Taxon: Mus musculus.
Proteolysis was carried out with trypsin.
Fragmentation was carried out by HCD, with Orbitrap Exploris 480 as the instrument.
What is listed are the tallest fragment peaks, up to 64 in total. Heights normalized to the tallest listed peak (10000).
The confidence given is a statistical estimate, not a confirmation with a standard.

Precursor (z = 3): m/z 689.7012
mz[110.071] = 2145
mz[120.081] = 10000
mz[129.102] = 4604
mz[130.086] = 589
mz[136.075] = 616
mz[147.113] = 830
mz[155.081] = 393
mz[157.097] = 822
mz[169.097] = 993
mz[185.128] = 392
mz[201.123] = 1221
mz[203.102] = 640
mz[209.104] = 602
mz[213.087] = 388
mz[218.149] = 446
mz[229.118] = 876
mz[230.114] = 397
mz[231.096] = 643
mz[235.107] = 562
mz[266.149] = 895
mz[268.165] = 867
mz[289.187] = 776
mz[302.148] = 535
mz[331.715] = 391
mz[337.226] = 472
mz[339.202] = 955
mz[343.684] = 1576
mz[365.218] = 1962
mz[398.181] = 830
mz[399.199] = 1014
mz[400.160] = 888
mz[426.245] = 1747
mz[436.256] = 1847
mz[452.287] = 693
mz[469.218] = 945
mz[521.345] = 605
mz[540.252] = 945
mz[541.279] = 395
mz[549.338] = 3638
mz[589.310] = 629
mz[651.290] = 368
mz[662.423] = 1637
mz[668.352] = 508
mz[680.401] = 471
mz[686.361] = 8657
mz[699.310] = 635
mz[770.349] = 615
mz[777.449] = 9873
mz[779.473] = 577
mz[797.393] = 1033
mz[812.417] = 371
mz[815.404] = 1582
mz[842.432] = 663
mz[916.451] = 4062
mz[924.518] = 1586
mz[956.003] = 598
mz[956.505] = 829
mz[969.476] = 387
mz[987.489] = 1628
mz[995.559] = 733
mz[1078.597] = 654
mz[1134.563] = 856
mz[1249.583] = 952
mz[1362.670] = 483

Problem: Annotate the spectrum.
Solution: 120.08 -> immonium F, 686.36 -> y6, 129.10 -> a2, 916.45 -> y8, 549.34 -> int. PPAVAL, 110.07 -> immonium H, 365.22 -> int. VPPA, 436.26 -> int. PPAVA, 426.25 -> y4, 987.49 -> y9, 815.40 -> y7, 343.68 -> y6++, 201.12 -> y2-NH3, 797.39 -> y7-H2O, 399.20 -> y7-H2O++, 169.10 -> int. PA, 339.20 -> int. PAVA, 1249.58 -> y11, 469.22 -> int. PYHA, 266.15 -> int. PPA, 229.12 -> int. LD, 268.17 -> int. PAV, 1134.56 -> y10, 147.11 -> y1, 398.18 -> int. PYH, 956.51 -> y18++ iso1, 157.10 -> b2, 289.19 -> y3, 452.29 -> int. PAVAL, 231.10 -> int. TE, 203.10 -> int. TE-CO, 589.31 -> y5, 136.08 -> immonium Y, 209.10 -> int. HA, 956.00 -> y18++, 130.09 -> y1-NH3, 1362.67 -> y12, 218.15 -> y2, 185.13 -> int. AL, 213.09 -> int. TE-H2O, 969.48 -> y9-H2O

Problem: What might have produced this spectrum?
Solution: GVPPAVALLDFATEPYHAAK [0.99]

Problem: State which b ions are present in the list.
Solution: b2.

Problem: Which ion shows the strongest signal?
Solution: m/z 120.081 is due to immonium F, that is, the immonium ion of phenylalanine.

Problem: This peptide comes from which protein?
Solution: Chondroitin sulfate proteoglycan 4 (Cspg4, Q8VHY0), residues 2155 to 2174.